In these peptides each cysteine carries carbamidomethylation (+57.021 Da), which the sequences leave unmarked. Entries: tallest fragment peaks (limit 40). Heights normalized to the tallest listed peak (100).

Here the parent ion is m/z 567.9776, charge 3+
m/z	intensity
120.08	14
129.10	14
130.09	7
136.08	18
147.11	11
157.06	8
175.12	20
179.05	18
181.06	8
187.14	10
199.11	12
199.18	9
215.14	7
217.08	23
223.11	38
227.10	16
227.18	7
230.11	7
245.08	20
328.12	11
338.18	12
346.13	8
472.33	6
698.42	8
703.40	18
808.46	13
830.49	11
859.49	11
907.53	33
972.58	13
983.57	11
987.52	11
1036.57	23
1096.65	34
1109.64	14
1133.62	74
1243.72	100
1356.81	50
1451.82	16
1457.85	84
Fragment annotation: 175.12 [y1], 472.33 [y4], 698.42 [y6], 983.57 [y8], 1096.65 [y9], 1243.72 [y10], 1356.81 [y11], 1457.85 [y12], 245.08 [b2], 346.13 [b3], 328.12 [b3-H2O], 217.08 [a2], 187.14 [int(TL-CO)], 199.11 [int(EP-CO)], 199.18 [int(IL-CO)], 215.14 [int(TL)], 227.10 [int(EP)], 227.18 [int(IL)], 120.08 [immonium F]
Candidates:
#1 DETLFIREPEAILR, probability 99%
Chemical formula: C76H124N20O24; Calculated monoisotopic mass: 1700.9097 Da; Error: +0.7 ppm; Matched intensity: 54%; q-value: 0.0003; From protein: Bifunctional uridylyltransferase/uridylyl-removing enzyme (glnD, A0A2T4Y5C2); Location: 366-379; Taxon: Enterobacter cloacae; Observed mass: 1700.911 Da

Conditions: The sample was obtained from Enterobacter cloacae. Experimental condition: strain: ATCC 23355; material: cell lysate; extract: streptavidin enrichment of click-labelled proteins. enzyme=trypsin. What were the spectra measured on? Q Exactive Plus. The peak lists were processed by MaxQuant, which moves fragments of known charge to their 1+ m/z.